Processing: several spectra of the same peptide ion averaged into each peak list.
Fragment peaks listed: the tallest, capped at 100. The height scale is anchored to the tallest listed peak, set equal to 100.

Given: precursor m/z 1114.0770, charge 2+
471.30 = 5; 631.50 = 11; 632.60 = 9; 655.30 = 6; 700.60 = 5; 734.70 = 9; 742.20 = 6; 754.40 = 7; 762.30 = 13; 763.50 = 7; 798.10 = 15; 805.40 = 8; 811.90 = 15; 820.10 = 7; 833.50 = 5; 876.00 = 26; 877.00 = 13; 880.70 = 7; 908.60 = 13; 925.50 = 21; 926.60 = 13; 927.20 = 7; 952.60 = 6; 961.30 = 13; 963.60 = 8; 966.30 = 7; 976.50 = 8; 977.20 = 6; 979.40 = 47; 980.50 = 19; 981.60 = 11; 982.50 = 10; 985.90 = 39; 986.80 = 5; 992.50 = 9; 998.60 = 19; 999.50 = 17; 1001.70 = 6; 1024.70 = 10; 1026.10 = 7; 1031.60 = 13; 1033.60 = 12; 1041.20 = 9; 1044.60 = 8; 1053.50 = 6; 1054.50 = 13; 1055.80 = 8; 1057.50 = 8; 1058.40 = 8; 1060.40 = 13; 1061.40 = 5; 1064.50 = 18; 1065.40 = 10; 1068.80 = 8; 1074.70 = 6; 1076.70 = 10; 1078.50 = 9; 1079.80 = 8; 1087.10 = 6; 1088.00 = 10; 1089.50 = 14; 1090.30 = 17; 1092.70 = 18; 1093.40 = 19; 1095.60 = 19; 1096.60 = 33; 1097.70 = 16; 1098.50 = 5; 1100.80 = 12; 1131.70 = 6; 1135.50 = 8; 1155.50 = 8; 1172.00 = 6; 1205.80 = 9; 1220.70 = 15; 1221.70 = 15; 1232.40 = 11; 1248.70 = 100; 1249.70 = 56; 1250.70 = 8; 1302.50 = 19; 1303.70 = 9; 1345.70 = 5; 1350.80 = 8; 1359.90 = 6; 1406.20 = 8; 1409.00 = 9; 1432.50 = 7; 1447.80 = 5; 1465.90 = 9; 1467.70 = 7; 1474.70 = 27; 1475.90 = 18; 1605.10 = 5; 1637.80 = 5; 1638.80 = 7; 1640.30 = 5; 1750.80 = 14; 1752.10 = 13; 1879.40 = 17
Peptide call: LYAEERYPILPEYLQCVK (confidence 0.99)
Molecular formula: C104H159N23O29S; Share of listed intensity explained: 36%; Source protein: Ovalbumin (SERPINB14, P01012); Protein's organism: Gallus gallus; Stretches of unproven order: Y2-R6, L14-V17
Ion assignments:
* 762.30 = b6
* 876.00 = y14^2 or b14^2
* 908.60 = b7-NH3
* 925.50 = b7
* 926.60 = b7 isotope
* 979.40 = y8
* 980.50 = y8 isotope
* 1041.20 = b17^2
* 1057.50 = y17^2
* 1074.70 = y9-H2O
* 1092.70 = y9
* 1135.50 = b9
* 1205.80 = y10
* 1248.70 = b10
* 1249.70 = b10 isotope
* 1302.50 = y11
* 1303.70 = y11 isotope
* 1345.70 = b11
* 1447.80 = y12-H2O
* 1465.90 = y12
* 1474.70 = b12
* 1637.80 = b13
* 1750.80 = b14 or y14

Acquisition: Sample species: Gallus gallus. MS/MS fragmentation: CID. Low-resolution MS/MS; allow 0.5 m/z on fragment masses.